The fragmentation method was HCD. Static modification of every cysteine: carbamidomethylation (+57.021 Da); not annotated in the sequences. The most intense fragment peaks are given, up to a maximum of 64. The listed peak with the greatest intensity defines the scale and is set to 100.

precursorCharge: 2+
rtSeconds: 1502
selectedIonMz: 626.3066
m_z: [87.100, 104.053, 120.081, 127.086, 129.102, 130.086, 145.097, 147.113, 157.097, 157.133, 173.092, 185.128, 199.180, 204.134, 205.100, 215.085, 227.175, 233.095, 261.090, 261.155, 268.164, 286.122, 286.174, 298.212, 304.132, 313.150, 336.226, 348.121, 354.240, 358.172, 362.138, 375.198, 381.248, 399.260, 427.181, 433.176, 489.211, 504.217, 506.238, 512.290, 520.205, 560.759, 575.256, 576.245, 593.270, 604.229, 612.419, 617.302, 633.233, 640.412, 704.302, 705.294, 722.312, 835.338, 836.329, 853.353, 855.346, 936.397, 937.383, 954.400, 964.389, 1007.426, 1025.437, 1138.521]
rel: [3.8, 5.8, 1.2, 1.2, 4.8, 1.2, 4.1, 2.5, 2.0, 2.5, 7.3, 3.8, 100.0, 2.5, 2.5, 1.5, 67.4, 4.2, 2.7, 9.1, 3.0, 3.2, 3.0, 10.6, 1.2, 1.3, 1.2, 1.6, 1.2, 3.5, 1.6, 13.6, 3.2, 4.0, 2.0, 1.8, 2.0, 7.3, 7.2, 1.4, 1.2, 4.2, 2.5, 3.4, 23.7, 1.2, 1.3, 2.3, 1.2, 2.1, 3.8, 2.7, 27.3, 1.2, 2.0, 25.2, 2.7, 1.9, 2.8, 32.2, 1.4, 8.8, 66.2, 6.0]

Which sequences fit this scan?
LLATMESMNGGK
Conf.: 99%

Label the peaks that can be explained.
a2 199.180, b2 227.175, y10 1025.437, y9 954.400, y7 722.312, y8 853.353, y6 593.270, y4 375.198, b3 298.212, y3 261.155, y10-H2O 1007.426, internal-AT 173.092, y10-H2O++ 504.217, y5 506.238, y11 1138.521, imm M 104.053, y1-H2O 129.102, y11-H2O++ 560.759, internal-TM 233.095, internal-AT-CO 145.097, b4 399.260, internal-LA 185.128, y7-H2O 704.302, y4-NH3 358.172, y6-NH3 576.245, internal-ATM-H2O 286.122, b4-H2O 381.248, internal-LAT-H2O 268.164, internal-LAT 286.174, internal-ME 261.090, internal-TM-CO 205.100, y2 204.134, y1 147.113, internal-LA-CO 157.133, y6-H2O 575.256, parent-H2O++ 617.302, y8-NH3 836.329, y8++ 427.181, y5-NH3 489.211, y9-H2O 936.397, internal-ATME 433.176, internal-MES 348.121, internal-TME 362.138, internal-TM-H2O 215.085, b5-H2O 512.290, y1-NH3 130.086, internal-ATM 304.132, y8-H2O 835.338

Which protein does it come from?
Aldehyde dehydrogenase 1A1 (ALDH1A1, P00352), residues 102 to 113.